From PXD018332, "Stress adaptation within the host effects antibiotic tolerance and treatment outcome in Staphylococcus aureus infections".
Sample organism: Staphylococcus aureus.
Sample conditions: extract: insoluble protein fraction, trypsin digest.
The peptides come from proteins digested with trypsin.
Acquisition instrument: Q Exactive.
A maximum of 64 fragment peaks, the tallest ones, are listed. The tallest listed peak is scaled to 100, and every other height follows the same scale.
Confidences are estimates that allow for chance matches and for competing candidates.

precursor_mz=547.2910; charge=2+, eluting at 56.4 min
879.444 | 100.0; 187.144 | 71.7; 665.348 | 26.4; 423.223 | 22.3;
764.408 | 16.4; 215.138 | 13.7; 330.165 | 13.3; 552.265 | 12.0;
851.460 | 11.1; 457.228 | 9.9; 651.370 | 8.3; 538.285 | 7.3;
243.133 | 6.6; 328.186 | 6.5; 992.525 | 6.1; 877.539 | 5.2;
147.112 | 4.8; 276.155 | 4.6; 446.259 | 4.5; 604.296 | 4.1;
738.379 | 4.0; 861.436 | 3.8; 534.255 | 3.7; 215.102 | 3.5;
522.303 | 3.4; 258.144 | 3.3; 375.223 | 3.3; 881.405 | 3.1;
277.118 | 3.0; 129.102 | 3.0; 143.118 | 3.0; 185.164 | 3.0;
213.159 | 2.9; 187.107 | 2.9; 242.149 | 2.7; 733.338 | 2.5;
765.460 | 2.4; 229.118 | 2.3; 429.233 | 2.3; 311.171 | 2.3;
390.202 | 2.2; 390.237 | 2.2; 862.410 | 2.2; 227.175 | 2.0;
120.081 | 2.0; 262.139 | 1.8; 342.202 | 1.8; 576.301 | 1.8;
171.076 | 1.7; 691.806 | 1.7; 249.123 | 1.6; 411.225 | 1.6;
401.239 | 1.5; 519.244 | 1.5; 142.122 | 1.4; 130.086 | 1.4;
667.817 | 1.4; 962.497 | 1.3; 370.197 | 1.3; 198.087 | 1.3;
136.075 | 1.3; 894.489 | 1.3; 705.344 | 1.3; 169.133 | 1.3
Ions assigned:
y(1) +K: 147.112
y(2) +E: 276.155
y(3) +F: 423.223
y(4) +E: 552.265
y(5) +L: 665.348
y(7) +DV: 879.444
y(8) +L: 992.525
b(2) +TL: 215.138
b(3) +D: 330.165
b(4) +V: 429.233
y(1)-H2O: 129.102
y(1)-NH3: 130.086
y(2)-H2O: 258.144
y(4)-H2O: 534.255
y(7)-H2O: 861.436
y(7)-NH3: 862.410
b(4)-H2O: 411.225
a(2): 187.144
a(4): 401.239
parent-H2O 2+: 538.285
int. VL-CO: 185.164
int. DV-CO: 187.107
int. VL: 213.159
int. DV: 215.102
int. LD: 229.118
int. LE: 243.133
int. EF-CO: 249.123
int. EF: 277.118
int. LDV: 328.186
int. VLE: 342.202
int. LEF: 390.202
int. DVLE: 457.228
int. LEFE: 519.244
immonium F: 120.081
Proposed peptide: TLDVLEFEK, probability 0.99
Chemical formula: C50H80N10O17; Protein match: Endonuclease MutS2 (mutS2, P65495); Location: 5-13; Protein's organism: Staphylococcus aureus; Observed mass: 1092.567 Da